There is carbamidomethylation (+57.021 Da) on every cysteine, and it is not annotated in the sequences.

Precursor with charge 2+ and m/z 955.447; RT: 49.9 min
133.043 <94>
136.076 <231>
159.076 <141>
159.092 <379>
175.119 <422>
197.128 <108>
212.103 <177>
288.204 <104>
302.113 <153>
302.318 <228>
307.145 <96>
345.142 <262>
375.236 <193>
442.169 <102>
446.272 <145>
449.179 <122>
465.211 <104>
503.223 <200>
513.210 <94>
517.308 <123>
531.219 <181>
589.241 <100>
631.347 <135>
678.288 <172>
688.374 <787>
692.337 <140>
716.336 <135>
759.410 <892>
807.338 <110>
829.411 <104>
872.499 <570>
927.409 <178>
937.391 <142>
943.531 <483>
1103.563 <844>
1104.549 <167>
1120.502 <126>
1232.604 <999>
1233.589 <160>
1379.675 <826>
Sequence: ASADWFECALAGNAASIR
Reliability: near certain, 99%
Modified residues: only the fixed ones; Formula: C82H124N24O27S; Intensity explained: 80%; Observed mass: 1908.879 Da; Order taken from the database: A1-S2, A3-D4
Fragment matches:
175.12 → y1
288.20 → y2
375.24 → y3
446.27 → y4
517.31 → y5
631.35 → y6
688.37 → y7
759.41 → y8
872.50 → y9
943.53 → y10
1103.56 → y11
1232.60 → y12
1379.68 → y13
159.08 → b2
345.14 → b4
531.22 → b5
678.29 → b6
807.34 → b7
212.10 → b3-18
513.21 → b5-18
503.22 → a5
302.11 → internal-DW
449.18 → internal-DWF
133.04 → immonium C(cam)
159.09 → immonium W

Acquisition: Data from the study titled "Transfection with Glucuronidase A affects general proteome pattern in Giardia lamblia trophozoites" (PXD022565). Sample species: Giardia duodenalis assemblage B. Sample conditions: strain: WBC6; material: trophozoites; genotype: wild type (untransfected); medium: modified TYI-S-33. The peptides result from digestion with trypsin. Instrument: Q Exactive HF, HCD.